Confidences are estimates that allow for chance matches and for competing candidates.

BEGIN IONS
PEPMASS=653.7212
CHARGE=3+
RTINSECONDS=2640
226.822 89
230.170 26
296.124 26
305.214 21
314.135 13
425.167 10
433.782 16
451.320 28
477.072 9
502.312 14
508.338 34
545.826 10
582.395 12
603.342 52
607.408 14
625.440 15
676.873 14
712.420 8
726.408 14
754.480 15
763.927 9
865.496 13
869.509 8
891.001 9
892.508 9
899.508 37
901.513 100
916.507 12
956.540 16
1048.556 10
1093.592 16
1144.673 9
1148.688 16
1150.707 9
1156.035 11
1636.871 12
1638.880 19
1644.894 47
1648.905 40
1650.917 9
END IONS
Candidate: (+304.21)-EK(+304.21)HSDFVGK(+304.21)
Confidence: firm
Molecular formula: C70[13C]21H146N16[15N]6O24
Monoisotopic mass: 1958.1407 Da
Precursor error: +0.5 ppm
Backbone bonds with an ion: 7 of 8
Measured neutral mass: 1958.142 Da
Labelled peaks:
451.320: y1
508.338: y2
607.408: y3
754.480: y4
869.509: y5
956.540: y6
1093.592: y7
433.782: b2(2+)
502.312: b3(2+)
545.826: b4(2+)
603.342: b5(2+)
676.873: b6(2+)
726.408: b7(2+)
305.214: intact tag

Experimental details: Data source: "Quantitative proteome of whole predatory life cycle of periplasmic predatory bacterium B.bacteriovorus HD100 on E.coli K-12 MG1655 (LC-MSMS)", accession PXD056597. This sample is of Bdellovibrio bacteriovorus HD100 origin. Experimental condition: strain: HD100 and K-12 MG1655; material: cell pellet; genotype: wild type; medium: Ca/HEPES buffer. The protein sample was treated with trypsin for digestion. Instrument of acquisition: Orbitrap Fusion Lumos.